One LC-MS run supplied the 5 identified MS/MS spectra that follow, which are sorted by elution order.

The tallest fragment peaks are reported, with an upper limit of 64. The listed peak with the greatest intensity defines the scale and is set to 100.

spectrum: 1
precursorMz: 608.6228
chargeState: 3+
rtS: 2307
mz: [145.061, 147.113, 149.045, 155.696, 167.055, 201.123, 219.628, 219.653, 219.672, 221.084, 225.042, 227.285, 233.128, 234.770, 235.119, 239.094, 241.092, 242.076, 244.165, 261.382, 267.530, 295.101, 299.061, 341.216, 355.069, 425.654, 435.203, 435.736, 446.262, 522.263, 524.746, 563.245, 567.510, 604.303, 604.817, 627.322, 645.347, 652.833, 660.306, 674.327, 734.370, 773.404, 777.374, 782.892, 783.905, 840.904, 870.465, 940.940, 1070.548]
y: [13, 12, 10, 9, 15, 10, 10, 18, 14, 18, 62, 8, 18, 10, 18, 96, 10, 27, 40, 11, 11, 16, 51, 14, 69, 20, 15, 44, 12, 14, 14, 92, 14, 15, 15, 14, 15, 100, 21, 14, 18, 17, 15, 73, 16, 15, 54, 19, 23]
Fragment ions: y(12)^2 652.833 | y(14)^2 782.892 | y(8) 870.465 | y(8)^2 435.736 | y(2) 244.165 | b(3)-H2O 242.076 | y(10) 1070.548 | internal PHAEPQ 660.306 | y(13)^2 734.370 | y(7) 773.404 | y(11)^2 604.303 | y(6) 645.347 | y(14)^3 522.263 | b(2) 145.061 | y(4) 446.262 | y(1) 147.113
Proposed sequence: GSDPYPHAEPQQATTPK
How sure: 99%
Other contenders: none
Chemical formula: C79H118N22O28; Calculated monoisotopic mass: 1822.8486 Da; Intensity explained: 40%; Neutral mass: 1822.847 Da

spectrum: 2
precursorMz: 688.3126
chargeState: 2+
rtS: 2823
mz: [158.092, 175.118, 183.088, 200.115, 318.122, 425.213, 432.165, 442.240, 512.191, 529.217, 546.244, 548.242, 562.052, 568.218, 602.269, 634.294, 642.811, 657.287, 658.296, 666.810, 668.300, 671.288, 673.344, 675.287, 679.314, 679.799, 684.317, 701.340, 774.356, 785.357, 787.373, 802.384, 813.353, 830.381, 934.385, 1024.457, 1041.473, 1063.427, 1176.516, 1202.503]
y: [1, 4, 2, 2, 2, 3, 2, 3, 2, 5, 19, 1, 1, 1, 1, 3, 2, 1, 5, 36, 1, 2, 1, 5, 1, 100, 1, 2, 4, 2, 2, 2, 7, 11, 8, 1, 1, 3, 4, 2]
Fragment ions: precursor-NH3^2 679.799 | y(4) 546.244 | b(6) 830.381 | y(7) 934.385 | b(6)-NH3 813.353 | y(5) 675.287 | y(4)-NH3 529.217 | y(9) 1176.516 | y(6) 774.356 | y(1) 175.118 | y(8) 1063.427 | b(3)-NH3 425.213 | b(3) 442.240 | a(6) 802.384 | b(5) 701.340 | y(3)-NH3 432.165 | y(2)-NH3 318.122 | b(1) 200.115 | b(5)-NH3 684.317 | b(8) 1041.473 | a(5) 673.344 | precursor-H2O^2 679.314 | b(8)-NH3 1024.457 | b(4) 602.269 | y(1)-NH3 158.092
Proposed sequence: [Carbamyl]-RLEC[Carbamidomethyl]VEPNC[Carbamidomethyl]R
How sure: 99%
Other contenders: none
Chemical formula: C53H90N20O19S2; Calculated monoisotopic mass: 1374.6133 Da; Intensity explained: 75%; Neutral mass: 1374.611 Da

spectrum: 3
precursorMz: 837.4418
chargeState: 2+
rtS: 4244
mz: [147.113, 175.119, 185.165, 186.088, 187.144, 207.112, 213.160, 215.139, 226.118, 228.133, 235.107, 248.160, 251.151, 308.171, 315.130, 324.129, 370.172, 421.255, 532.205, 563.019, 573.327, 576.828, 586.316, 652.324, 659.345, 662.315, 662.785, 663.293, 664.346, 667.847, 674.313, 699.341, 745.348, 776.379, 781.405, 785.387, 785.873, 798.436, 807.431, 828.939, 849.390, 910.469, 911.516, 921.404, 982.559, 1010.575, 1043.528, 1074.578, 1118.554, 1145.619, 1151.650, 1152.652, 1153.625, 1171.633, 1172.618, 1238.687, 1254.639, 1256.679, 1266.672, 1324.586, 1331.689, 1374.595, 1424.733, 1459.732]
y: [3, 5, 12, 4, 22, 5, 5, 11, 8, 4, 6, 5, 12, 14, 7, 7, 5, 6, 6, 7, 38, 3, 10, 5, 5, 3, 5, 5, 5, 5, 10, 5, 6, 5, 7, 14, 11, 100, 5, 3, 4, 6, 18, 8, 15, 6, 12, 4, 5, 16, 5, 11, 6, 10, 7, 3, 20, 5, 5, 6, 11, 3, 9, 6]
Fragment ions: y(7) 798.436 | y(5) 573.327 | a(2) 187.144 | y(8) 911.516 | y(10) 1145.619 | y(9) 982.559 | y(12) 1331.689 | b(2) 215.139 | b(6)-H2O 674.313 | internal PQ 226.118 | internal QGQ[Deamidated] 315.130 | y(7)-NH3 781.405 | b(7)-H2O 745.348 | internal YA 235.107 | y(13) 1459.732 | y(2) 248.160 | internal YA-CO 207.112 | internal QG 186.088 | y(1) 147.113
Proposed sequence: TIQGQ[Deamidated]YAIPQPDLTK
How sure: 90%
Other contenders: TIQ[Deamidated]GQYAIPQPDLTK, 5%
Chemical formula: C75H120N18O25; Calculated monoisotopic mass: 1672.8672 Da; Intensity explained: 50%; Neutral mass: 1672.869 Da

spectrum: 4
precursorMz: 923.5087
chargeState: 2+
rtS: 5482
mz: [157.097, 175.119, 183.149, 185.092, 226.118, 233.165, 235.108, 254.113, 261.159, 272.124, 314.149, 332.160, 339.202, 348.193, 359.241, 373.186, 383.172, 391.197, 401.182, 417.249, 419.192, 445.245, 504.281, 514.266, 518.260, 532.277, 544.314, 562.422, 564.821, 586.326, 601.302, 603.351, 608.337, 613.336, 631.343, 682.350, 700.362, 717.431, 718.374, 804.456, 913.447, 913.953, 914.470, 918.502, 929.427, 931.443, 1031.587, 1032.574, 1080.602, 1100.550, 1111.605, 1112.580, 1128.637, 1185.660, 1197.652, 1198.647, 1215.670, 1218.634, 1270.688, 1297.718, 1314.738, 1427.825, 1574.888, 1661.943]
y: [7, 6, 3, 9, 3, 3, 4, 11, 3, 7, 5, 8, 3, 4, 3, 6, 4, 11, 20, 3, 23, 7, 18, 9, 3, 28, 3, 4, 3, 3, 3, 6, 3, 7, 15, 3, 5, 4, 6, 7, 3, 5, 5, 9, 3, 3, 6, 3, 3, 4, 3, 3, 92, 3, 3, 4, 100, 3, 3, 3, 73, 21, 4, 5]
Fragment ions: y(12) 1215.670 | y(11) 1128.637 | y(13) 1314.738 | b(5) 532.277 | b(4) 419.192 | y(14) 1427.825 | b(4)-H2O 401.182 | a(5) 504.281 | b(6) 631.343 | b(3)-H2O 254.113 | a(4) 391.197 | b(5)-H2O 514.266 | y(9) 918.502 | b(2) 185.092 | internal PSF 332.160 | b(3) 272.124 | b(6)-H2O 613.336 | y(8) 804.456 | internal PSFI 445.245 | a(2) 157.097 | y(10) 1031.587 | a(6) 603.351 | y(1) 175.119 | b(7) 718.374 | b(7)-H2O 700.362 | internal PSF-H2O 314.149 | y(15) 1574.888 | internal SFI 348.193 | y(7) 717.431 | internal SF 235.108 | y(12)-NH3 1198.647 | y(11)-NH3 1111.605 | y(11)^2 564.821 | y(12)^2 608.337 | internal FI-CO 233.165 | y(13)-NH3 1297.718 | y(3) 359.241 | internal PSFIV 544.314 | internal FI 261.159 | y(12)-H2O 1197.652
Proposed sequence: SPSFIVSPLNSSSALALR
How sure: 99%
Other contenders: none
Chemical formula: C82H136N22O26; Calculated monoisotopic mass: 1844.9996 Da; Intensity explained: 87%; Neutral mass: 1845.003 Da

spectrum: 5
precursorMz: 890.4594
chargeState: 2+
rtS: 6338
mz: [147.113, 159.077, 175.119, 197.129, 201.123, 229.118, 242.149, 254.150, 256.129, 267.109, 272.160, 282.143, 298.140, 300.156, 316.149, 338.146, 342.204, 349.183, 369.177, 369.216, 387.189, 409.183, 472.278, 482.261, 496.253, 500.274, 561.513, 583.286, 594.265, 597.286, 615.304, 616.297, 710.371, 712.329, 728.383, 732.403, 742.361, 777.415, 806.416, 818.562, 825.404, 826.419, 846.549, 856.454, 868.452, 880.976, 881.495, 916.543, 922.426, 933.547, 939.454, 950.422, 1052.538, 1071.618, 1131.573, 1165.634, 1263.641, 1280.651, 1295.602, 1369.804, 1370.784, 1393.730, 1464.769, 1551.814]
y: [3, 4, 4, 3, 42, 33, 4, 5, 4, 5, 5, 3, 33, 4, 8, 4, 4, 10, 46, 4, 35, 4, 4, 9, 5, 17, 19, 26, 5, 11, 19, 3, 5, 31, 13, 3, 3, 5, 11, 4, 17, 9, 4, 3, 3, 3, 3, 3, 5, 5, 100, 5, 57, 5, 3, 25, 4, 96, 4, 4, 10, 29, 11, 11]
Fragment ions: y(8) 939.454 | y(11) 1280.651 | y(9) 1052.538 | b(4)-H2O 369.177 | a(2) 201.123 | b(4) 387.189 | b(3)-H2O 298.140 | b(2) 229.118 | y(6) 712.329 | y(12) 1393.730 | y(5) 583.286 | y(10) 1165.634 | b(6) 615.304 | y(7) 825.404 | b(5) 500.274 | b(7) 728.383 | b(6)-H2O 597.286 | y(14) 1551.814 | y(13) 1464.769 | y(3) 349.183 | b(5)-H2O 482.261 | b(3) 316.149 | y(4) 496.253 | internal ISA 272.160 | b(7)-H2O 710.371 | internal ISA-H2O 254.150 | y(8)-NH3 922.426 | y(1) 175.119 | internal AID 300.156 | internal IDL 342.204 | a(5) 472.278 | y(11)-NH3 1263.641 | internal SA 159.077
Proposed sequence: DISAIDLINIESFSSR
How sure: 99%
Other contenders: none
Chemical formula: C77H126N20O28; Calculated monoisotopic mass: 1778.9050 Da; Intensity explained: 82%; Neutral mass: 1778.904 Da

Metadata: The biological source of the sample is Homo sapiens. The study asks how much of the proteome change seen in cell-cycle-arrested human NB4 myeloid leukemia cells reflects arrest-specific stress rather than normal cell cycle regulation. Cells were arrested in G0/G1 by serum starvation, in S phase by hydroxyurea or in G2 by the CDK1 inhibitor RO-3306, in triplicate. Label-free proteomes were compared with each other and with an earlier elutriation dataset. Experimental condition: strain: NB4; material: cells; medium: RPMI-1640; method: label-free nanoLC-MS/MS, Q Exactive, Top10 HCD. Fragmentation: HCD.